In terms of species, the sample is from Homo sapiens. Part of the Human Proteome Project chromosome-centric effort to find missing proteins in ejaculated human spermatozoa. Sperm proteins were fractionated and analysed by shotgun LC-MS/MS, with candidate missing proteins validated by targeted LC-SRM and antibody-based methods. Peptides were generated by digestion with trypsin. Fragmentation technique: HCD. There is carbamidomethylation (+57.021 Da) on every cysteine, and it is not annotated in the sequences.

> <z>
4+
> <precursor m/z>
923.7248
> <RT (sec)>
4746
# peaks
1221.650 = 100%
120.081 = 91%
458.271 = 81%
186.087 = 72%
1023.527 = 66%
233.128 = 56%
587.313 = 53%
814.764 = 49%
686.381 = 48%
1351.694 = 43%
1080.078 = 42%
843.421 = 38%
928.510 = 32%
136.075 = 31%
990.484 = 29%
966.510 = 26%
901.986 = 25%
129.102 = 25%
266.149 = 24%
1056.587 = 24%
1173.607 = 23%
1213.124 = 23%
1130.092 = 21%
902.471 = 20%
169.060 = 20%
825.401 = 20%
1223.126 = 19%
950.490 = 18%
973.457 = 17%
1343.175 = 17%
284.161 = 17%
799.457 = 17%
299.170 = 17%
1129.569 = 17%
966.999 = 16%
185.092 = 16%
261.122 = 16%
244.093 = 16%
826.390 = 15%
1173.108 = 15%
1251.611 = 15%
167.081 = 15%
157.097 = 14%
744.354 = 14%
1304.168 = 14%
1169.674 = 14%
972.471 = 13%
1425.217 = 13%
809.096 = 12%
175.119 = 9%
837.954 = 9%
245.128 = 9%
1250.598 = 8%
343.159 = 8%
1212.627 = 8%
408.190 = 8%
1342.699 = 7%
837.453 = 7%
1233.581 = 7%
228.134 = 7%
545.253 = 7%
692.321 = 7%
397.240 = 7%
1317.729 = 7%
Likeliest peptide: GQLTTDQVFPYPSVLNEEQTQFLKELVEPVSR
Chance of being right: 99%
Modifications: none
Elemental formula: C166H259N41O54
Calculated monoisotopic mass: 3690.8781 Da
Mass error: -2.2 ppm
Intensity explained: 88%
Protein: Very long-chain specific acyl-CoA dehydrogenase, mitochondrial (ACADVL, P49748)
Location: 80-111
Taxon: Homo sapiens
Residues the ladder does not order: G1-Q2, T4-Q7, P10-Y11, S13-V14, Q19-F22, P29-S31
Marked peaks:
- imm(F), 120.08
- imm(Y), 136.08
- int. PS-CO, 157.10
- int. PS-H2O, 167.08
- b2-NH3, 169.06
- y1, 175.12
- int. PS, 185.09
- b2, 186.09
- int. QV, 228.13
- int. PY-CO, 233.13
- int. DQ, 244.09
- y2-NH3, 245.13
- int. PY, 261.12
- int. PSV-H2O, 266.15
- int. PSV, 284.16
- b3, 299.17
- int. DQV, 343.16
- int. PSVL, 397.24
- int. FPY, 408.19
- y4, 458.27
- y5, 587.31
- y6, 686.38
- b7, 744.35
- y7, 799.46
- y21+++, 814.76
- b8-H2O, 825.40
- b8-NH3, 826.39
- y14++, 837.45
- y14++ isotope, 837.95
- b8, 843.42
- y15++, 901.99
- y8, 928.51
- y24+++, 950.49
- y16++, 966.51
- b9-H2O, 972.47
- b9-NH3, 973.46
- b9, 990.48
- y17++, 1023.53
- y9, 1056.59
- y18++, 1080.08
- y10, 1169.67
- y20++, 1173.11
- y20++ isotope, 1173.61
- y21-H2O++, 1212.63
- y21-NH3++, 1213.12
- y21++, 1221.65
- b11-NH3, 1233.58
- b11, 1250.60
- y23-H2O++, 1342.70
- y23-NH3++, 1343.18
- y23++, 1351.69
- y24++, 1425.22